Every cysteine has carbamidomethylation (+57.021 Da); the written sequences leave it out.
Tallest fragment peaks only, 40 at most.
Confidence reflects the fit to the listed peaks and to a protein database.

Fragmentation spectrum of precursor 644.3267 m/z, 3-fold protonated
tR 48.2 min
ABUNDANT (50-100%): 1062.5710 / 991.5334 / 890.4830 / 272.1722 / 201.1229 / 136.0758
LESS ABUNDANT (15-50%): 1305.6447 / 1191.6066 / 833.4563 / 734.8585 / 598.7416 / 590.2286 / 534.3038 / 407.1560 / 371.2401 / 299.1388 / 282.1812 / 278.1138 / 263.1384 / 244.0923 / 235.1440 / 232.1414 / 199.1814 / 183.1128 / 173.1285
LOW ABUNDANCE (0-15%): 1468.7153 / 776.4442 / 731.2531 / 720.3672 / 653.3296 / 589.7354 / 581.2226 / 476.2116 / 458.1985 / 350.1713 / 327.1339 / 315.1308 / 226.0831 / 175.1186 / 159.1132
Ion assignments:
- 175.1186: y1 +R
- 272.1722: y2 +P
- 371.2401: y3 +V
- 534.3038: y4 +Y
- 776.4442: y5 +K[GG]
- 833.4563: y6 +G
- 890.4830: y7 +G
- 991.5334: y8 +T
- 1062.5710: y9 +A
- 1191.6066: y10 +E
- 1305.6447: y11 +N
- 653.3296: y11++
- 1468.7153: y12 +Y
- 734.8585: y12++
- 201.1229: b2 +IS
- 183.1128: b2-H2O
- 282.1812: b3-H2O
- 173.1285: a2
- 226.0831: int. NE-H2O
- 235.1440: int. VY-CO
- 244.0923: int. NE
- 263.1384: int. VY
- 278.1138: int. YN
- 299.1388: int. YY-CO
- 315.1308: int. NEA
- 327.1339: int. YY
- 350.1713: int. SVY
- 407.1560: int. YNE
- 136.0758: imm. Y
Peptide call: ISVYYNEATGGK[GG]YVPR (secure)
Formula: C87H131N23O27
Monoisotopic mass: 1929.9585 Da
Explained intensity: 84%
Backbone bonds with an ion: 13 of 15
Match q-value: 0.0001
Source protein: Tubulin beta-5 chain (Tubb5, P99024)
Residues: 47-62
Taxon: Mus musculus

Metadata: The sample was obtained from Mus musculus. The sample: material: macrophages; treatment: vehicle (PBS); extract: K-ε-GG ubiquitin remnant peptide enrichment. Protein cleavage by trypsin. The mass spectrometer used was Q Exactive, with HCD as the fragmentation method.